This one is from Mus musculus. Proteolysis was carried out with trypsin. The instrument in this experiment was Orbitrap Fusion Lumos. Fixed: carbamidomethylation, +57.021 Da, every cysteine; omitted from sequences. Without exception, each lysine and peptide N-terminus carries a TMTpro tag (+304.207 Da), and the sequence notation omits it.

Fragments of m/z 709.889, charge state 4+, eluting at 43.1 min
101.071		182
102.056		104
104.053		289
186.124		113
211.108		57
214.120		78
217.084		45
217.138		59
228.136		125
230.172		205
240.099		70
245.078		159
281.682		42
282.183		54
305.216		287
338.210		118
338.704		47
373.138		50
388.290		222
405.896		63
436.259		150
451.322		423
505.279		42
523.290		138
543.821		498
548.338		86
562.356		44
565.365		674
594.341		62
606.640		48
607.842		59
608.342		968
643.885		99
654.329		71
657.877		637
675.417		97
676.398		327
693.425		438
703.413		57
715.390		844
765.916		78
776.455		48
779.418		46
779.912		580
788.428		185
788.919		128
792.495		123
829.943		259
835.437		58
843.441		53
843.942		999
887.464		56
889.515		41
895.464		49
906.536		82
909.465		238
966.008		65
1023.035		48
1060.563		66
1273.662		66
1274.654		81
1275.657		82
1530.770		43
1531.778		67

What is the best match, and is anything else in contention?
* MSMKEVDEQMLNVQNK (0.99)

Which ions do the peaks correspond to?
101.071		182 [Imm-Q]
102.056		104 [Imm-E]
104.053		289 [Imm-M]
186.124		113 [int(NV-CO)]
211.108		57 [?]
214.120		78 [int(NV)]
217.084		45 [int(DE-CO)]
217.138		59 [?]
228.136		125 [int(LN)]
230.172		205 [?]
240.099		70 [?]
245.078		159 [int(DE)]
281.682		42 [?]
282.183		54 [?]
305.216		287 [tag ion]
338.210		118 [?]
338.704		47 [y3-NH3(2+)]
373.138		50 [int(DEQ)]
388.290		222 [?]
405.896		63 [?]
436.259		150 [b1]
451.322		423 [y1]
505.279		42 [b2-H2O]
523.290		138 [b2]
543.821		498 [b4(2+)]
548.338		86 [y2-NH3]
562.356		44 [int(KE)]
565.365		674 [y2]
594.341		62 [?]
606.640		48 [?]
607.842		59 [?]
608.342		968 [b5(2+)]
643.885		99 [?]
654.329		71 [b3]
657.877		637 [b6(2+)]
675.417		97 [y3-H2O]
676.398		327 [y3-NH3]
693.425		438 [y3]
703.413		57 [?]
715.390		844 [b7(2+)]
765.916		78 [?]
776.455		48 [int(KEVD)]
779.418		46 [?]
779.912		580 [b8(2+)]
788.428		185 [?]
788.919		128 [?]
792.495		123 [y4]
829.943		259 [?]
835.437		58 [?]
843.441		53 [?]
843.942		999 [b9(2+)]
887.464		56 [?]
889.515		41 [y5-NH3]
895.464		49 [?]
906.536		82 [y5]
909.465		238 [b10(2+)]
966.008		65 [b11(2+)]
1023.035		48 [b12(2+)]
1060.563		66 [?]
1273.662		66 [?]
1274.654		81 [?]
1275.657		82 [?]
1530.770		43 [?]
1531.778		67 [?]

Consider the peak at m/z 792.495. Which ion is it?
The annotation at m/z 792.495 is y4, which stands for the last 4 residues (VQNK), charge 1+.